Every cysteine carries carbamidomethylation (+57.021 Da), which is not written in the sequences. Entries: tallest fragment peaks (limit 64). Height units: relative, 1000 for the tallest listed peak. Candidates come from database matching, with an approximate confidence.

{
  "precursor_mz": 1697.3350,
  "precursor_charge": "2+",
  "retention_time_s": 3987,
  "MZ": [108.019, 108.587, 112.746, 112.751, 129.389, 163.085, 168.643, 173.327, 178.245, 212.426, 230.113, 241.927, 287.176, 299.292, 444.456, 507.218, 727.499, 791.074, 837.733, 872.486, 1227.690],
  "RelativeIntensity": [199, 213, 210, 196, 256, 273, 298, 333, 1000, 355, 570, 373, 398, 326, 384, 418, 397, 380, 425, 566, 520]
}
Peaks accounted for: 230.113: b(2), 872.486: y(8), 1227.690: y(11)
Ranking:
- TQLQDAVPM[+15.9949]TSGQEFNAFANLLEAEIANLNK (0.60)
Precursor neutral mass: 3392.655 Da

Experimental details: Sample: Prevotella intermedia ATCC 25611 = DSM 20706. Conditions of this sample: strain: ATCC 25611; medium: brain-heart infusion and tryptic soy broth with hemin, vitamin K and cysteine; time: 24 h growth. The proteins were cleaved with trypsin. Acquisition instrument: Orbitrap Fusion Lumos.